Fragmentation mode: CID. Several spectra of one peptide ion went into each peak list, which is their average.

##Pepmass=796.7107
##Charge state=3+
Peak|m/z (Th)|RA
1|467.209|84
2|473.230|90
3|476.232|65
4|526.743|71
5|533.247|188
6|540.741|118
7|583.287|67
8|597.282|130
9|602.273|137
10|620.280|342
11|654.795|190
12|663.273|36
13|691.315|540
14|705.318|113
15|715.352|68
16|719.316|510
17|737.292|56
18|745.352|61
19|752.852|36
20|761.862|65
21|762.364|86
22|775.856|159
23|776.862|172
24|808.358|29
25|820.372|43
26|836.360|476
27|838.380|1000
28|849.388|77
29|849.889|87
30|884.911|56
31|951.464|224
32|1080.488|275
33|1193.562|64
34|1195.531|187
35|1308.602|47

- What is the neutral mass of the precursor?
  2387.110 Da [(m/z − 1.00728) × 3].

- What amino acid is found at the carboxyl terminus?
  Lysine [K].

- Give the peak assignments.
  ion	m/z
y4	476.232
y5	533.247
y6	620.280
y7	691.315
y8	838.380
y9	951.464
y11	1195.531
y14^2	776.862
b6	737.292
b7	836.360
b8^2	467.209
b9	1080.488
b9^2	540.741
b10	1193.562
b10^2	597.282
b11^2	654.795
b12^2	719.316
b13^2	775.856
b14^2	849.388
b15^2	884.911
y6-H2O	602.273
y8-H2O	820.372
a7	808.358
PFID internal	473.230
PFIDEI internal	715.352
b14^2 13C	849.889

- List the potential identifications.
  LNPHDC[Carbamidomethyl]VPFIDEIFASGEEAK
Estimated probability: 0.99
Next best: none close